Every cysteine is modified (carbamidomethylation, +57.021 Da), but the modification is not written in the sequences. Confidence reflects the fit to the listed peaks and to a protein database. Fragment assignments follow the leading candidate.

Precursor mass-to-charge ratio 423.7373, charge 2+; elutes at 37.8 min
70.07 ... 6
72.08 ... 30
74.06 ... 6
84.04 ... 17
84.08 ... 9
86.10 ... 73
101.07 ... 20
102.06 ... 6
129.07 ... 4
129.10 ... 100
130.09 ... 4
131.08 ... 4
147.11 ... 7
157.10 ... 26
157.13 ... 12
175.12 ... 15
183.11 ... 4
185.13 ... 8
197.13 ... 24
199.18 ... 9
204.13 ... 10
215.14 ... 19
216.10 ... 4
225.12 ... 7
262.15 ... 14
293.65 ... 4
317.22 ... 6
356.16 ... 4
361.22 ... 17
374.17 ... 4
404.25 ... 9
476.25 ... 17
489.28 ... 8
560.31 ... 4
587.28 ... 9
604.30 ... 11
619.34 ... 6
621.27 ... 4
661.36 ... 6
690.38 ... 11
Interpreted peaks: imm(V) at 72.08 | imm(Q-NH3) at 84.04 | imm(K-NH3) at 84.08 | imm(L/I) at 86.10 | imm(Q) at 101.07 | a2 at 129.10 | y1-NH3 at 130.09 | y1 at 147.11 | b2 at 157.10 | y2 at 204.13 | internal SQ at 216.10 | y3 at 317.22 | internal ASQS at 374.17 | y4 at 404.25 | y6 at 619.34 | y7 at 690.38
Best match: GVASQSIGK
Match confidence: 50%
Other possibilities: GVASQSLGK - 50%
Mass alone cannot separate the I and L versions.
Neutral mass: 845.460 Da

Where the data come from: Organism: Glycine max. Conditions of this sample: material: leaf; setting: growth chamber, vermiculite; time: 28 days after planting. Digestion was done with trypsin. The data come from Q Exactive HF.